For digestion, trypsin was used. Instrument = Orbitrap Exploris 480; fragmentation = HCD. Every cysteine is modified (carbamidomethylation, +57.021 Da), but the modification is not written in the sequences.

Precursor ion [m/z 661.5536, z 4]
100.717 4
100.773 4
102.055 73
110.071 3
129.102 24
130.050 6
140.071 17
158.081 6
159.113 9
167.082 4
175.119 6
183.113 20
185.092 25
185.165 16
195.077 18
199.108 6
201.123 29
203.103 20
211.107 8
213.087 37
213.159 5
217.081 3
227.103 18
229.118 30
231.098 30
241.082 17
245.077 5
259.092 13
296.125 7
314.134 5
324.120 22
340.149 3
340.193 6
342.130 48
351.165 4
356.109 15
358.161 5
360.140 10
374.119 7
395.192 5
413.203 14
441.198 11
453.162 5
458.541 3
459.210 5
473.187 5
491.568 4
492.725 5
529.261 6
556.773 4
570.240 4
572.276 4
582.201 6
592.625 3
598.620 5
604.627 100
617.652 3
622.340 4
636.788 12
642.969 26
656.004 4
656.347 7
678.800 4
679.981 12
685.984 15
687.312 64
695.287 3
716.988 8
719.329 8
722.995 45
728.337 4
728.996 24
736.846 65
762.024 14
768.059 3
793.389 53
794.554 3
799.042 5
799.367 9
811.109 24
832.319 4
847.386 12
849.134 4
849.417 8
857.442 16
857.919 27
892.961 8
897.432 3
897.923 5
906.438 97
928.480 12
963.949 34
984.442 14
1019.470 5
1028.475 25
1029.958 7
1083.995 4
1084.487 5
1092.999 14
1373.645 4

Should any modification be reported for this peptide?
Nope.

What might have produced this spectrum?
ETEVEEDPELVTCKHQCQQQR
Certainty: near certain, 99%

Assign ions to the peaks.
a1: 102.055
imm(H): 110.071
y1: 175.119
internal VT-H2O: 183.113
internal LV-CO: 185.165
internal PE-CO: 199.108
internal VT: 201.123
a2: 203.103
internal EV-H2O: 211.107
b2-H2O: 213.087
internal LV: 213.159
internal ED-CO: 217.081
internal PE: 227.103
internal EV: 229.118
b2: 231.098
internal EE-H2O: 241.082
internal ED: 245.077
internal EE: 259.092
internal EVE-H2O: 340.149
b3-H2O: 342.130
internal EED-H2O: 356.109
internal EVE: 358.161
b3: 360.140
internal EED: 374.119
b4-H2O: 441.198
y10^3: 458.541
b4: 459.210
internal VEED: 473.187
y11^3: 491.568
y7^2: 492.725
y12^3: 529.261
y8^2: 556.773
b5-H2O: 570.240
y13^3: 572.276
y14^3: 604.627
y9^2: 636.788
y15^3: 642.969
y10-NH3^2: 678.800
y16^3: 685.984
y10^2: 687.312
y5: 719.329
y11-NH3^2: 728.337
y17^3: 728.996
y11^2: 736.846
y18^3: 762.024
y12^2: 793.389
b7: 832.319
y6: 847.386
y14-H2O^2: 897.432
y14-NH3^2: 897.923
y14^2: 906.438
y15^2: 963.949
y7: 984.442
y16-H2O^2: 1019.470
y16^2: 1028.475
y17-H2O^2: 1083.995
y17-NH3^2: 1084.487
y17^2: 1092.999

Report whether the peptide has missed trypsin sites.
The number of missed sites is 1: after K14.

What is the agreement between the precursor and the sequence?
Expected m/z 661.5498; deviation +5.7 ppm.